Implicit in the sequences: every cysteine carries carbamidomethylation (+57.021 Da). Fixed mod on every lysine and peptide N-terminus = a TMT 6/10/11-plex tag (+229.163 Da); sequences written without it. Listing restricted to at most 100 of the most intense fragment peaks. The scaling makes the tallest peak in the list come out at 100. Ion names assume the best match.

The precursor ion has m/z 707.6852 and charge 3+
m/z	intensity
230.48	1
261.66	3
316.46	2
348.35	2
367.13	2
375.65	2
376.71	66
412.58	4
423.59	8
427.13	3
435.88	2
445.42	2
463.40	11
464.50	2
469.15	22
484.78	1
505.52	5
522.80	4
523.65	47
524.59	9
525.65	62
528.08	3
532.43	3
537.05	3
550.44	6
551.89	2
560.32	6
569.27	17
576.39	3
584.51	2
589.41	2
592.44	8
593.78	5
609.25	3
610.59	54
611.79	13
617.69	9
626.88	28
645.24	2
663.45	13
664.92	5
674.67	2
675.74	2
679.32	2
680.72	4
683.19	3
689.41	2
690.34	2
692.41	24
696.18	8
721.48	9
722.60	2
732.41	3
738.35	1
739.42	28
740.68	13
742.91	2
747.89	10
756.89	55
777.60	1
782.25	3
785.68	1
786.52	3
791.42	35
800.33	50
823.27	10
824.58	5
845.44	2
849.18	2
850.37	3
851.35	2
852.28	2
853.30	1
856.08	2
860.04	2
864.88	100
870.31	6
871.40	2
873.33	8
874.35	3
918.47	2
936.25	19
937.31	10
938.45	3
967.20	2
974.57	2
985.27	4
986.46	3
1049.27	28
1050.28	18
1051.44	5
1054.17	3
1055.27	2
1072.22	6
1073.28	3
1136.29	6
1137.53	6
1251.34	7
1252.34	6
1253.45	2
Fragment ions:
- 523.65: y2 +FK
- 610.59: y3 +S
- 739.42: y4 +E
- 537.05: y7^2+ +SDM
- 663.45: b4
- 823.27: b5 +C
- 936.25: b6 +L
- 525.65: b7^2+ +L
- 569.27: b8^2+ +S
- 800.33: b12^2+
- 617.69: b9-18^2+ or b9-17^2+
- 524.59: y2 isotope
- 611.79: y3 isotope
- 937.31: b6 isotope
Plausible peptides:
1. M(ox)QSACLLSDMESFK (near certain, 99%)
Modified residues: oxidation on M1
Chemical formula: C84[13C]8H151N19[15N]2O29S3
Monoisotopic mass: 2120.0358 Da
Error: -0.9 ppm
Share of listed intensity explained: 35%
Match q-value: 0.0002
Source protein: Rab3 GTPase-activating protein catalytic subunit (RAB3GAP1, Q15042)
Position in protein: 674-687
Organism: Homo sapiens

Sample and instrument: Species: Homo sapiens. Sample details: run type: fraction series; material: hiPSC-derived pancreatic endocrine cells and adult pancreatic islets (mixed in TMT pool); extract: basic pH reversed-phase peptide fraction. The digestion used trypsin. Spectra were recorded on Orbitrap Fusion using CID fragmentation. Fragment masses are of low resolution, good to about 0.5 m/z.